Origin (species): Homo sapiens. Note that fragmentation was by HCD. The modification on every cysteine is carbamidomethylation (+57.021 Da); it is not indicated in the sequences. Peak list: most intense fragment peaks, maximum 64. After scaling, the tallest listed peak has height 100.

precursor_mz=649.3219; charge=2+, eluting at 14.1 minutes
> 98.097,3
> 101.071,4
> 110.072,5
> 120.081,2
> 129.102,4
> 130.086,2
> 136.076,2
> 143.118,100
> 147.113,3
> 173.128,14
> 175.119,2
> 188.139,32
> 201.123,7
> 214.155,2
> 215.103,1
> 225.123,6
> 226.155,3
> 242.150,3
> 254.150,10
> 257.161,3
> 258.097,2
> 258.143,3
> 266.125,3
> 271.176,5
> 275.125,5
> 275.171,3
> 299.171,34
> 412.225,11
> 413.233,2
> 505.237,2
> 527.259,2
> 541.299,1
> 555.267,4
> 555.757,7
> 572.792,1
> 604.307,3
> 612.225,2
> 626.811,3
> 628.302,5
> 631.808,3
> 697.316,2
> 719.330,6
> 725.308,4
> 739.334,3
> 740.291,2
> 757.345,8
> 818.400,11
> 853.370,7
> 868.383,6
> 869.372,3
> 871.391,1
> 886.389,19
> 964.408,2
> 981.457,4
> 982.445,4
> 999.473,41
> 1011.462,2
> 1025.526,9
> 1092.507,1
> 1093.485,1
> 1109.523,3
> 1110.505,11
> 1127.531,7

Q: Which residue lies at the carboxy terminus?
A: Lysine, symbol K.

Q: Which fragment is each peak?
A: Q immonium = 101.07 | H immonium = 110.07 | y1-H2O = 129.10 | y1-NH3 = 130.09 | a1 = 143.12 | y1 = 147.11 | int(QL-CO) = 214.16 | int(QL) = 242.15 | int(QH) = 266.13 | a2 = 271.18 | b2 = 299.17 | y4 = 527.26 | b4 = 541.30 | y9-H2O(2+) = 555.27 | y9-NH3(2+) = 555.76 | y5 = 628.30 | y6-H2O = 739.33 | y6 = 757.35 | y7-H2O = 868.38 | y7 = 886.39 | y8-H2O = 981.46 | y8-NH3 = 982.45 | y8 = 999.47 | y9-H2O = 1109.52 | y9-NH3 = 1110.51 | y9 = 1127.53

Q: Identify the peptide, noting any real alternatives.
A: [Acetyl]-KQLEETQHDK
Certainty: 90%
Competing matches: K[Acetyl]QLEETQHDK 10%

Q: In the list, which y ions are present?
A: y1, y4, y5, y6, y7, y8 and y9.

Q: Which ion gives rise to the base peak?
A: The ion a1 gives the peak at m/z 143.118; it corresponds to the first residue (K), charge 1+, minus CO.